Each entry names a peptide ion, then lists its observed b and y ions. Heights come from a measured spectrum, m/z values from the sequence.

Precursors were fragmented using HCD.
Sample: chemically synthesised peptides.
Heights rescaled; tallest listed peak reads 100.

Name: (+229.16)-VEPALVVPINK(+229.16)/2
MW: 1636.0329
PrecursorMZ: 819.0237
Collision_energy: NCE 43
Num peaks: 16
329.239 65 b1
376.276 28 y1
458.281 87 b2
490.319 38 y2
555.334 11 b3
603.403 7 y3
626.371 41 b4
700.456 100 y4
739.455 55 b5
799.524 18 y5
838.524 37 b6
898.592 5 y6
937.592 15 b7
1011.676 2 y7
1082.714 1 y8
1179.766 4 y9

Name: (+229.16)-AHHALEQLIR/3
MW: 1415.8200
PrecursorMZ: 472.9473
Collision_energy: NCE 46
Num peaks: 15
175.119 26 y1
219.637 1 b2^2
288.166 21 b3^2
288.203 4 y2
301.207 75 b1
323.685 10 b4^2
380.227 1 b5^2
401.287 4 y3
438.266 100 b2
444.748 1 b6^2
529.346 9 y4
575.325 4 b3
658.388 7 y5
771.472 7 y6
842.509 7 y7

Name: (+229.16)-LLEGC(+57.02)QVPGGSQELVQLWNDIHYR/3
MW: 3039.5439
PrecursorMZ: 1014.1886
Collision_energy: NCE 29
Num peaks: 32
175.119 5 y1
338.182 7 y2
343.254 5 b1
456.338 5 b2
475.241 10 y3
558.783 1 y8^2
585.381 9 b3
588.325 9 y4
622.812 2 y9^2
642.402 7 b4
703.352 6 y5
728.888 1 y11^2
793.410 7 y12^2
802.433 7 b5
817.395 12 y6
930.492 37 b6
1003.474 28 y7
1006.503 18 y17^2
1029.560 100 b7
1116.558 19 y8
1183.634 3 b9
1228.592 3 y21^2
1240.656 4 b10
1244.617 28 y9
1327.688 4 b11
1343.686 18 y10
1455.746 1 b12
1456.770 7 y11
1584.789 3 b13
1585.812 5 y12
1697.873 3 b14
1796.941 2 b15

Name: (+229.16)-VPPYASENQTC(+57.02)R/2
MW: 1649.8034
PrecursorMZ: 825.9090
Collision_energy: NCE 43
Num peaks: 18
175.119 34 y1
329.239 100 b1
335.150 15 y2
426.291 6 b2
436.197 14 y3
564.256 10 y4
613.267 5 y10^2
661.793 4 y11^2
678.299 35 y5
686.407 6 b4
757.445 3 b5
807.341 8 y6
894.373 20 y7
965.411 29 y8
973.519 2 b7
1128.474 21 y9
1225.527 22 y10
1322.579 31 y11

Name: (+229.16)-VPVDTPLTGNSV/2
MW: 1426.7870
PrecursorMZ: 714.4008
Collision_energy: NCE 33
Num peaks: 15
118.086 2 y1
205.118 19 y2
319.161 5 y3
329.239 75 b1
426.291 1 b2
477.230 11 y5
525.360 12 b3
640.387 61 b4
687.367 13 y7
741.434 100 b5
838.487 5 b6
951.571 48 b7
1052.619 20 b8
1109.640 12 b9
1223.683 5 b10

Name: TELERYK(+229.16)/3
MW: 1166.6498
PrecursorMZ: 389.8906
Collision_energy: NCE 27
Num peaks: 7
231.098 15 b2
348.224 8 y3^2
376.276 6 y1
412.745 16 y4^2
469.287 100 y5^2
533.808 37 y6^2
539.339 4 y2

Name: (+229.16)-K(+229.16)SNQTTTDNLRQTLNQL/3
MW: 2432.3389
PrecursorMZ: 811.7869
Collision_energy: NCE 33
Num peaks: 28
260.160 12 y2
294.218 6 b1^2
337.734 6 b2^2
374.203 12 y3
394.755 25 b3^2
458.784 56 b4^2
509.308 50 b5^2
559.832 44 b6^2
587.428 12 b1
610.356 19 b7^2
667.869 100 b8^2
716.394 12 y6
724.891 37 b9^2
781.433 19 b10^2
788.503 6 b3
859.484 19 b11^2
872.495 12 y7
916.562 6 b4
923.513 6 b12^2
974.037 19 b13^2
985.579 6 y8
1030.579 25 b14^2
1087.600 56 b15^2
1099.622 31 y9
1214.649 6 y10
1315.696 12 y11
1416.744 12 y12
1517.792 6 y13

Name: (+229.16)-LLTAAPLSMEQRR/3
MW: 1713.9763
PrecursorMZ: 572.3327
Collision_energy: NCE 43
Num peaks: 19
175.119 100 y1
230.143 19 y3^2
331.220 3 y2
343.254 48 b1
403.701 6 y6^2
456.338 37 b2
459.279 12 y3
508.769 19 y8^2
544.287 5 y9^2
557.386 60 b3
579.806 4 y10^2
628.423 84 b4
630.330 8 y11^2
686.872 11 y12^2
699.460 66 b5
770.940 3 b12^2
806.394 7 y6
919.478 3 y7
1016.531 6 y8

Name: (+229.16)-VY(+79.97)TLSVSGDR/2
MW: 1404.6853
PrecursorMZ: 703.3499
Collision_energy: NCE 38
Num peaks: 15
175.119 100 y1
329.239 53 b1
347.167 11 y3
434.199 23 y4
533.268 6 y5
572.268 11 b2
620.300 20 y6
673.316 18 b3
733.384 10 y7
786.400 17 b4
834.432 10 y8
873.432 10 b5
972.500 8 b6
1077.461 16 y9
1231.581 23 b9

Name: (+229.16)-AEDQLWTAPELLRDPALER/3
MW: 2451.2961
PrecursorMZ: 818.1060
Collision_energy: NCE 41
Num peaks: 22
175.119 41 y1
301.207 9 b1
304.162 3 y2
417.246 2 y3
430.250 9 b2
488.283 2 y4
541.819 4 y9^2
545.277 40 b3
585.336 100 y5
654.867 2 y11^2
673.335 37 b4
690.386 2 y12^2
700.362 3 y6
786.419 29 b5
833.949 1 y14^2
876.978 2 b13^2
890.491 1 y15^2
934.491 7 b14^2
954.521 2 y16^2
972.499 5 b6
1073.547 3 b7
1144.584 2 b8

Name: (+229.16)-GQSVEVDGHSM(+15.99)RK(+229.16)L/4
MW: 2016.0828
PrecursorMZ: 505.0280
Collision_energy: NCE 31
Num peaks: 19
339.534 3 y6^3
358.541 7 y7^3
396.883 8 y8^3
415.250 21 b2
429.906 16 y9^3
440.268 6 y5^2
472.920 10 y10^3
502.282 100 b3
505.943 3 y11^3
508.797 7 y6^2
537.308 47 y7^2
594.821 81 y8^2
601.351 46 b4
644.356 67 y9^2
708.877 90 y10^2
730.393 46 b5
758.411 3 y11^2
829.462 2 b6
944.489 3 b7

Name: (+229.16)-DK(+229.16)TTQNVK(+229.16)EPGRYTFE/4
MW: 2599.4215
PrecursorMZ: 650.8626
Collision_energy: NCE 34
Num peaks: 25
148.060 14 y1
295.129 19 y2
345.197 23 b1
351.731 13 b2^2
396.177 3 y3
402.255 10 b3^2
452.779 16 b4^2
516.808 20 b5^2
534.998 29 b8^3
573.830 47 b6^2
578.012 100 b9^3
610.363 5 b10^3
623.364 18 b7^2
629.370 14 b11^3
678.361 10 y9^2
681.404 4 b12^3
727.896 4 y10^2
752.751 22 y15^3
784.917 7 y11^2
848.946 7 y12^2
866.514 5 b9^2
869.415 47 y7
899.470 6 y13^2
949.994 4 y14^2
998.458 6 y8

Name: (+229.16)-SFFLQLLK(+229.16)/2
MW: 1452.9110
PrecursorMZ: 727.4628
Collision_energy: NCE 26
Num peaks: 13
317.202 39 b1
376.276 100 y1
464.271 33 b2
489.360 61 y2
602.444 46 y3
611.339 38 b3
724.423 55 b4
730.502 58 y4
843.586 36 y5
852.482 40 b5
965.566 54 b6
990.655 32 y6
1078.650 60 b7